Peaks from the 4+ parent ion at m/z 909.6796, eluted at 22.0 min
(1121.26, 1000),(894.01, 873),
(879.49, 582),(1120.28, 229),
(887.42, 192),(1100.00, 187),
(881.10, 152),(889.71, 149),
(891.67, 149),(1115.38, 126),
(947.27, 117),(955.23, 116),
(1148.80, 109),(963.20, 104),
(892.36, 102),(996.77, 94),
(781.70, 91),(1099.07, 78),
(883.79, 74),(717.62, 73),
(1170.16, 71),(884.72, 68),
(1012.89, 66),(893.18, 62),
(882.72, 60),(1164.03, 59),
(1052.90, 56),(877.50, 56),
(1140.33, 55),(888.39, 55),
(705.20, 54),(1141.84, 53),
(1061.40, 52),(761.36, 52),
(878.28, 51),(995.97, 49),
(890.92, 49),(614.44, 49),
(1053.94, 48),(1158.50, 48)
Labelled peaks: no ion series assigned
Peptide call: no confident match
Observed mass: 3634.689 Da

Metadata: The sample was prepared from Homo sapiens. Recorded for this sample: strain: HEK293T; material: Flag-immunopurified G6PD from cells; genotype: G6PD site-specific acetyl-lysine K386; extract: in-gel trypsin digest of G6PD band. The proteins underwent trypsin digestion. Acquisition: CID on LTQ Orbitrap. Fragment masses are of low resolution, good to about 0.5 m/z.